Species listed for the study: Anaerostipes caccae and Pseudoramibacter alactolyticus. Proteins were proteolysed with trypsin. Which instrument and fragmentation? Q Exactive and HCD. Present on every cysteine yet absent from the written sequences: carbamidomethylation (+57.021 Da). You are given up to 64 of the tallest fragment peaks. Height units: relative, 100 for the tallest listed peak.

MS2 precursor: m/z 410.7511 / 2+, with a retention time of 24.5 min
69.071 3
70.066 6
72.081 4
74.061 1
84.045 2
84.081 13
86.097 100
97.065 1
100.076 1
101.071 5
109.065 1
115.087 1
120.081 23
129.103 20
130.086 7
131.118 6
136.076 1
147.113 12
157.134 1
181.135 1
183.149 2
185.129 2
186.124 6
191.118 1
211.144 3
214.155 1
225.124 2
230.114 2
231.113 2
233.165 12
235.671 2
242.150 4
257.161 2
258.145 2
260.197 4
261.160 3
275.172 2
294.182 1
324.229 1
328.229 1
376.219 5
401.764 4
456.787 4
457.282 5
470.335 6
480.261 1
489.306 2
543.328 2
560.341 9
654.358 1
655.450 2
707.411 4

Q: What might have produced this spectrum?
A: LFALTQK [high, 99%]

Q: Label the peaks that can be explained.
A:
147.11 y1
275.17 y2
376.22 y3
489.31 y4
560.34 y5
707.41 y6
261.16 b2
129.10 y1-18
130.09 y1-17
257.16 y2-18
258.15 y2-17
233.17 a2
157.13 internal AL-28
185.13 internal AL
230.11 internal TQ
74.06 Imm-T
84.05 Imm-Q-17
84.08 Imm-K-17
86.10 Imm-L/I
101.07 Imm-Q
120.08 Imm-F